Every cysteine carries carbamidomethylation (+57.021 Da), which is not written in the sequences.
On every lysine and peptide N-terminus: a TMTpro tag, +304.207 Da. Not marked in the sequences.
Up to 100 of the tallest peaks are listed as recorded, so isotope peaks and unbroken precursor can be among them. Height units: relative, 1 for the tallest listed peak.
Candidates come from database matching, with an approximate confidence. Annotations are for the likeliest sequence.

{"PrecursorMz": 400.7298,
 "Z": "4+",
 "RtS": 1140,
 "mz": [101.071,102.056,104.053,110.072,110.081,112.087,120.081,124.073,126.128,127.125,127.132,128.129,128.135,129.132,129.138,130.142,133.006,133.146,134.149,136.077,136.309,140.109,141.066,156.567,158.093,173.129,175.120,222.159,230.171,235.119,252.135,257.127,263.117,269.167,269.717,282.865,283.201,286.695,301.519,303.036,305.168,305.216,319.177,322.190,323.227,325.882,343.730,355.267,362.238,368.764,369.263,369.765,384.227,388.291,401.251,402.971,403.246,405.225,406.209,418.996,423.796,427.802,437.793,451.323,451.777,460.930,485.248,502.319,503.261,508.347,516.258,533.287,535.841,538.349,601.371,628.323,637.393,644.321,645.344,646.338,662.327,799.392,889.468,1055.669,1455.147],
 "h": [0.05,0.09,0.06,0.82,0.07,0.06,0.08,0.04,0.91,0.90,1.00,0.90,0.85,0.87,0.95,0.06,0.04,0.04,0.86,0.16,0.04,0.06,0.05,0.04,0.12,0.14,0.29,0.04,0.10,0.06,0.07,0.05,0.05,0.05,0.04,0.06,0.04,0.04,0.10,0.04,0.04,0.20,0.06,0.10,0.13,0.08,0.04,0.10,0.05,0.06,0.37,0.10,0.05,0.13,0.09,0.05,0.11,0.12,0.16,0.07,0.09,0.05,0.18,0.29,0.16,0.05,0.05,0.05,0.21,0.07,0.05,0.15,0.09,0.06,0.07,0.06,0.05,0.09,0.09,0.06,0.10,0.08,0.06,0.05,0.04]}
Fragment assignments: 101.071 (immonium Q) | 102.056 (immonium E) | 104.053 (immonium M) | 110.072 (immonium H) | 112.087 (immonium R-NH3) | 120.081 (immonium F) | 126.128 (tag reporter) | 127.125 (tag reporter) | 127.132 (tag reporter) | 128.129 (tag reporter) | 128.135 (tag reporter) | 129.132 (tag reporter) | 129.138 (tag reporter) | 130.142 (tag reporter) | 133.146 (tag reporter) | 134.149 (tag reporter) | 158.093 (y1-NH3+) | 175.120 (y1+) | 235.119 (y3++) | 305.168 (y2-NH3+) | 305.216 (whole tag) | 322.190 (y2+) | 369.263 (b1++) | 369.765 (b1++ 13C) | 405.225 (y3-CH4SO+) | 437.793 (b2++) | 502.319 (b3++) | 533.287 (y4-CH4SO+) | 662.327 (y5-CH4SO+) | 799.392 (y6-CH4SO+)
Proposed sequence: KHEQM[Oxidation]FR (very high, 99%)
Molecular formula: C58[13C]14H116N16[15N]4O18S; Theoretical neutral mass: 1598.8848 Da; Precursor mass error: +3.3 ppm; Explained intensity: 71%; Protein: Glutamate receptor ionotropic, NMDA 1 (Grin1, P35438); Taxon: Mus musculus; Residues the ladder does not order: none

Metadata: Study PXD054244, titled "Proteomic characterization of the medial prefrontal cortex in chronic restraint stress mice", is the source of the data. The sample was sourced from Mus musculus. Conditions of this sample: material: medial prefrontal cortex. Proteolysis: trypsin. MS instrument: Orbitrap Fusion Lumos.